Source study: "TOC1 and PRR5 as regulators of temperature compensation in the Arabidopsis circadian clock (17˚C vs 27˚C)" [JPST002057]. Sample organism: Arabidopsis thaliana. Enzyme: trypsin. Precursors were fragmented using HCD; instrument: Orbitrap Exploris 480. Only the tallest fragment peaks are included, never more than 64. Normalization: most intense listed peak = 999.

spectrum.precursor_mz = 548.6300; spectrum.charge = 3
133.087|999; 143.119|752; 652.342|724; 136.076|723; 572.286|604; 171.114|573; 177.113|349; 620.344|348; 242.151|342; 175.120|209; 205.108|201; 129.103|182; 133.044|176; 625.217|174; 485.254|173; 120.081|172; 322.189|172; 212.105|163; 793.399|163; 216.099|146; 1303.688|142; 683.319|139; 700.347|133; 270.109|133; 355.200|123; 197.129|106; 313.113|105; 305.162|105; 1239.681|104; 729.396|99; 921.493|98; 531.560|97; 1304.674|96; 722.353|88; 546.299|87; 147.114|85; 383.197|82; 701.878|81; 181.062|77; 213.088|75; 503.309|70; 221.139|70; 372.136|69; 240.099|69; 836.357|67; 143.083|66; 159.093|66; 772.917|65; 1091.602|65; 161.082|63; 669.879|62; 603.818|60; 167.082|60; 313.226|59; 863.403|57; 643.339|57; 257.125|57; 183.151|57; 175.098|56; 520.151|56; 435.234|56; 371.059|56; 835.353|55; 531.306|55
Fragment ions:
y1-H2O: 129.103
a2: 143.119
y1: 147.114
immonium W: 159.093
b2: 171.114
b3: 242.151
PDG internal: 270.109
LKA internal: 313.226
AVPD internal: 383.197
y9(2+): 546.299
y10(2+): 603.818
y11-CH4SO(2+): 620.344
y11-H2O(2+): 643.339
y11(2+): 652.342
y12-CH4SO(2+): 669.879
y12(2+): 701.878
y5: 722.353
y6-CH4SO: 729.396
y14(2+): 772.917
y6: 793.399
y7: 921.493
y9: 1091.602
y11-CH4SO: 1239.681
y11: 1303.688
Assignment: VAAVPDGLKAWEM[Oxidation]LK (high, 98%)
Mods: oxidation on M13
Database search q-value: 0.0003